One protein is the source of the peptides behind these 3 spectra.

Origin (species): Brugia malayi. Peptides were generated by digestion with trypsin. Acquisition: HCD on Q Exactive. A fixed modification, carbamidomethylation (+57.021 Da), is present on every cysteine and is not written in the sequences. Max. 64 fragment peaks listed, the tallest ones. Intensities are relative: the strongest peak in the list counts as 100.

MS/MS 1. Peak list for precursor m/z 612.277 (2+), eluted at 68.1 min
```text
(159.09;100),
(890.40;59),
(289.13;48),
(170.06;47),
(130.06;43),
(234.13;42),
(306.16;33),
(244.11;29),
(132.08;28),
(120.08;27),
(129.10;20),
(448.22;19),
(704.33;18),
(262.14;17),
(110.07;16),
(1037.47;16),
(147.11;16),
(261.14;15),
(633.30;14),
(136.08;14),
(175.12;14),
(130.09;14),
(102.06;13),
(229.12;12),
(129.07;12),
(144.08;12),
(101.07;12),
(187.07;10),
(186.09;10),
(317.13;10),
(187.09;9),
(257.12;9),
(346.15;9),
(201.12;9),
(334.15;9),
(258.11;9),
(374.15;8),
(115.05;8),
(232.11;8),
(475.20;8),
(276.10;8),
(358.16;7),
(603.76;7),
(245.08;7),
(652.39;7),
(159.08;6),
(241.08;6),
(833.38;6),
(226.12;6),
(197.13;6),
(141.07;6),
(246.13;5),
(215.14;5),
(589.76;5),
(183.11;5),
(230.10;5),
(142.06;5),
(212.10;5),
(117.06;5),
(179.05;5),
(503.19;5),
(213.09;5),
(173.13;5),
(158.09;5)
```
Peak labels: 101.07 Imm-Q; 102.06 Imm-E; 120.08 Imm-F; 129.10 y1-H2O+; 130.09 y1-NH3+; 147.11 y1+; 159.09 Imm-W; 257.12 AGQ internal; 258.11 GEA internal; 262.14 y2+; 306.16 a2+; 334.15 b2+; 448.22 y3+; 603.76 precursor-NH3++; 633.30 y5+; 704.33 y6+; 833.38 y7+; 890.40 y8+; 1037.47 y9+
Assignment: WFGEAGQWDK 0.99

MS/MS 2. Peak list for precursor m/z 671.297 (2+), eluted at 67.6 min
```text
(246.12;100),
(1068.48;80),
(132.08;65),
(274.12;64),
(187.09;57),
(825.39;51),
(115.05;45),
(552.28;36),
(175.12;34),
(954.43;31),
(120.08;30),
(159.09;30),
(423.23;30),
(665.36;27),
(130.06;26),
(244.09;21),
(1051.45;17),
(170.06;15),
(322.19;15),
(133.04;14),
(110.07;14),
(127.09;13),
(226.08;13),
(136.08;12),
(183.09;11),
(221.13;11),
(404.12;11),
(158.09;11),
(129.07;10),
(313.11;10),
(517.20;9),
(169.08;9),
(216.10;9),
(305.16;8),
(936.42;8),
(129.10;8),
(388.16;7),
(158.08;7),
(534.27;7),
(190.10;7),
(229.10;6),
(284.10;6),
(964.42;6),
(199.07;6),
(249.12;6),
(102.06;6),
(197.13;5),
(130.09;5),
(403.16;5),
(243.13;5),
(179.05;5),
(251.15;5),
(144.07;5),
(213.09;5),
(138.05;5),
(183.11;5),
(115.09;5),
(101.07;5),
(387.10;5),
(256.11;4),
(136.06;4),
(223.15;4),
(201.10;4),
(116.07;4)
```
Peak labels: 102.06 Imm-E; 120.08 Imm-F; 133.04 Imm-C(cam); 158.09 y1-NH3+; 159.09 Imm-W; 175.12 y1+; 216.10 NE-CO internal; 221.13 TF-CO internal; 226.08 NE-H2O internal; 243.13 IE internal; 244.09 NE internal; 246.12 a2+; 249.12 TF internal; 256.11 b2-H2O+; 274.12 b2+; 305.16 y2-NH3+; 322.19 y2+; 388.16 b3+; 403.16 ECI internal; 404.12 NEC internal; 423.23 y3+; 517.20 b4+; 534.27 y4-H2O+; 552.28 y4+; 665.36 y5+; 825.39 y6+; 936.42 y7-H2O+; 954.43 y7+; 1051.45 y8-NH3+; 1068.48 y8+
Assignment: SWNECIETFR 0.99

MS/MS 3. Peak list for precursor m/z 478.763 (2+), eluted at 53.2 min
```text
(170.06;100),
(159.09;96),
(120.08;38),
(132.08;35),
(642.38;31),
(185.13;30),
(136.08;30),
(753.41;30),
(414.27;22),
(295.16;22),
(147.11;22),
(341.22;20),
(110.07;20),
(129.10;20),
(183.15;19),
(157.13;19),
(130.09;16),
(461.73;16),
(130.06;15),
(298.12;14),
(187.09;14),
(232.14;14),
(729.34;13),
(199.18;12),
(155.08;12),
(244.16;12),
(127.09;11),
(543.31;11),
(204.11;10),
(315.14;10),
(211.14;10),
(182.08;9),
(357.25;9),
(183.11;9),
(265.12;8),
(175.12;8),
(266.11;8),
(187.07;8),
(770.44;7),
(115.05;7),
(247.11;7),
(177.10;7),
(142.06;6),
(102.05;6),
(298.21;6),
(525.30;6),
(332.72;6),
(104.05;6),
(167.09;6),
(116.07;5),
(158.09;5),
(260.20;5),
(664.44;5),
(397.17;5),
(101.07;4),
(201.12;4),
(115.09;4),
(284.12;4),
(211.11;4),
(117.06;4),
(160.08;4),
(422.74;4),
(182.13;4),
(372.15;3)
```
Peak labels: 101.07 Imm-Q; 102.05 Imm-E; 129.10 y1-H2O+; 130.09 y1-NH3+; 147.11 y1+; 159.09 Imm-W; 260.20 y2+; 266.11 EGP-H2O internal; 284.12 EGP internal; 298.12 b2-NH3+; 315.14 b2+; 357.25 y3+; 414.27 y4+; 525.30 y5-H2O+; 543.31 y5+; 642.38 y6+; 753.41 y7-NH3+; 770.44 y7+
Assignment: WQVEGPLK 0.99

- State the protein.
  Prostaglandin E synthase 2 (bma-pges-2, A0A0K0JIJ4).

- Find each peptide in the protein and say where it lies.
  WQVEGPLK (54-61), SWNECIETFR (233-242), WFGEAGQWDK (243-252).

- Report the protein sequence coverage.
  Out of 371 residues, 28; that is 8%.